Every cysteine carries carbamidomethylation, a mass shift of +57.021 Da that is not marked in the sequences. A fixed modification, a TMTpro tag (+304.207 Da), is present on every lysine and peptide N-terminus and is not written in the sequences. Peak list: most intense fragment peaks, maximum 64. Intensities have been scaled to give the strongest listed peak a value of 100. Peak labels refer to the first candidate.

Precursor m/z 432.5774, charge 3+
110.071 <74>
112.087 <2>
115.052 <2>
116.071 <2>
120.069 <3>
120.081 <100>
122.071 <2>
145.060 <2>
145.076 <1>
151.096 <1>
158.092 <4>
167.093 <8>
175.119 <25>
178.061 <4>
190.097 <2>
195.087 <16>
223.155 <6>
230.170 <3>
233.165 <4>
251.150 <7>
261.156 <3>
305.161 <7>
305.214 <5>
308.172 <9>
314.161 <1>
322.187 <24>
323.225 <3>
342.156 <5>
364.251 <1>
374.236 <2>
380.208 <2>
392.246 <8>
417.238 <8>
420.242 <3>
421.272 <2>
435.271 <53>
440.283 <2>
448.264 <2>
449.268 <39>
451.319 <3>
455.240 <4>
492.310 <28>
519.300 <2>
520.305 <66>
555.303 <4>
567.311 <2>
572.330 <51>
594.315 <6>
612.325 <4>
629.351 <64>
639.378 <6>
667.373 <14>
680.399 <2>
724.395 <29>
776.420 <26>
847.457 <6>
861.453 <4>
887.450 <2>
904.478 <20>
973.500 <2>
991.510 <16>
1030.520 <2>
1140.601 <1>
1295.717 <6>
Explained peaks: 175.12 [y1 +R], 322.19 [y2 +F], 435.27 [y3 +L], 572.33 [y4 +H], 629.35 [y5 +G], 776.42 [y6 +F], 847.46 [y7 +A], 904.48 [y8 +G], 392.25 [b1 +S], 449.27 [b2 +G], 520.31 [b3 +A], 667.37 [b4 +F], 724.40 [b5 +G], 861.45 [b6 +H], 158.09 [y1-NH3], 305.16 [y2-NH3], 555.30 [y4-NH3], 612.33 [y5-NH3], 887.45 [y8-NH3], 364.25 [a1], 421.27 [a2], 492.31 [a3], 639.38 [a4], 1295.72 [precursor], 167.09 [GH-CO internal], 195.09 [GH internal], 223.16 [HL-CO internal], 251.15 [HL internal], 308.17 [GHL internal], 342.16 [FGH internal], 455.24 [FGHL internal], 110.07 [imm. H], 112.09 [imm. R-NH3], 120.08 [imm. F], 305.21 [intact tag]
Ranking: {"SGAFGHLFR": "99%"}
Molecular formula: C54[13C]7H91N15[15N]2O14
Cleavages seen: 8 of 8
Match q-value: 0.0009
Protein: Tubulin beta-3 chain (Tubb3, Q4QRB4)
Protein positions: 78-86
Organism: Rattus norvegicus
Stretches of unproven order: none

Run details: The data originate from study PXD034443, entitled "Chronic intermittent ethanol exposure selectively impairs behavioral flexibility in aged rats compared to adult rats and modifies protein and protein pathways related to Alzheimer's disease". The sample was taken from Rattus norvegicus. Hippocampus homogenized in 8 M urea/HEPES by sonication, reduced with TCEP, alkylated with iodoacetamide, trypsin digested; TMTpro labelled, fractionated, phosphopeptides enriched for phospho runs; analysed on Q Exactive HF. The sample: material: hippocampus; time: young adult (8 weeks old at start); tmt mix: ethanol gavage and water gavage rats; fraction: 15. Protease: trypsin. Mass spectrometer used: Q Exactive HF.